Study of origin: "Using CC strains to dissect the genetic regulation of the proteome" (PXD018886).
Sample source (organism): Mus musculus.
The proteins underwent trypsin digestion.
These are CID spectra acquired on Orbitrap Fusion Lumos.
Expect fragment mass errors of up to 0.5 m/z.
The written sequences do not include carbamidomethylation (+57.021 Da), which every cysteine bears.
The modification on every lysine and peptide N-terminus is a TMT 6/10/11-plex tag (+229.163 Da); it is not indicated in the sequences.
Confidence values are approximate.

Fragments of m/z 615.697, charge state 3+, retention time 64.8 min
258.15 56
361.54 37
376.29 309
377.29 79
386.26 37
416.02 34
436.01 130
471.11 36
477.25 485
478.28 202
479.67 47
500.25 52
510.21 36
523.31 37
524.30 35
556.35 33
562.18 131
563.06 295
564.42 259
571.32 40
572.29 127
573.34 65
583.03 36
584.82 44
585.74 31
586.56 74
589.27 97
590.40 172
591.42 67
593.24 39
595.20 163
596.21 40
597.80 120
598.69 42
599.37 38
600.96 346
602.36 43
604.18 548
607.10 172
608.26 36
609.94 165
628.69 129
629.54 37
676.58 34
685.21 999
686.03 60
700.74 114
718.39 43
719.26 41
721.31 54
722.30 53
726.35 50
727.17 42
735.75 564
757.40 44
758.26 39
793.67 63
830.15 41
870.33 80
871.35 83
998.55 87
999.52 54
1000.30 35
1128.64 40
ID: EVLEGLQEQLTK [0.99]
Modifications: only the fixed ones
Backbone bonds with an ion: 8 of 11
Order taken from the database: E1-L3, E4-G5
Fragment annotation: y1 376.29; y1 M+1 377.29; b6^2 436.01; y2 477.25; y2 M+1 478.28; b8^2 or y8-H2O^2 564.42; b3 571.32; y3-H2O 572.29; y3 590.40; y3 M+1 591.42; precursor-H2O^3 609.94; b9^2 or y9-H2O^2 628.69; b10^2 685.21; y4 718.39; b11^2 735.75; b5 757.40; b7 998.55; b7 M+1 999.52; y8-NH3 1128.64